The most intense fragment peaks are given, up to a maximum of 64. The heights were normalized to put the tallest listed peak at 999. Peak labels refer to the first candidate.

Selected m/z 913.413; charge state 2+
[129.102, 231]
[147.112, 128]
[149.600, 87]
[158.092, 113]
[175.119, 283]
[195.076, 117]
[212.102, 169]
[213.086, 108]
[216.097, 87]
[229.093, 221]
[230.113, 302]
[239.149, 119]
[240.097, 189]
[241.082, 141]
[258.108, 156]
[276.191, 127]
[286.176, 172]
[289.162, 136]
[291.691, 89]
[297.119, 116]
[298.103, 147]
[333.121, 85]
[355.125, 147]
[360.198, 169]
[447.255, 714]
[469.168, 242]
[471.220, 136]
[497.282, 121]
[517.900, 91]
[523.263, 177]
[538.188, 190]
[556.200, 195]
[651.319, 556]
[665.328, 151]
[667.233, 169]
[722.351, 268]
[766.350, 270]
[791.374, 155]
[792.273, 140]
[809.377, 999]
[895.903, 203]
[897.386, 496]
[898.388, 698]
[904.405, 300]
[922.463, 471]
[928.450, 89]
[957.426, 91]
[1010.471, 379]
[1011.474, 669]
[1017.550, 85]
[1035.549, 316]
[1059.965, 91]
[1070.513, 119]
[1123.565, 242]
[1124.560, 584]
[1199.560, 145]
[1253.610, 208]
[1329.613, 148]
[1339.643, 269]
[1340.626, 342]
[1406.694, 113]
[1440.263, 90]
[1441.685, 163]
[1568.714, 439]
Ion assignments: 898.388 is y7 M+1 | 1011.474 is y8 M+1 | 1124.560 is y9 M+1 | 651.319 is y5 | 897.386 is y7 | 1010.471 is y8 | 230.113 is a2 | 904.405 is parent-NH3^2+ | 175.119 is y1 | 766.350 is y6 | 1339.643 is y11 | 1123.565 is y9 | 469.168 is b5-NH3 | 229.093 is GGN internal | 556.200 is b6-NH3 | 240.097 is b2-H2O | 523.263 is y4 | 360.198 is y3 | 258.108 is b2 | 298.103 is b3-NH3 | 355.125 is b4-NH3 | 241.082 is b2-NH3 | 289.162 is y2 | 297.119 is b3-H2O | 158.092 is y1-NH3 | 928.450 is b9
Match: QEGGNSELIMDQYANR picked at isotope +1 [90%]
PTMs: none | Calculated mass: 1823.8108 Da | Protein match: A-kinase anchor protein 11 (AKAP11, Q9UKA4)

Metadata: Sample from Homo sapiens. Conditions of this sample: clinical group: histologically normal; time: adult; material: CD8+ T cells; extract: SDS-PAGE gel protein fractionation; method: gel fractionation, LTQ Orbitrap Elite; fraction: 04. The digestion used trypsin. Fragmentation was carried out by HCD.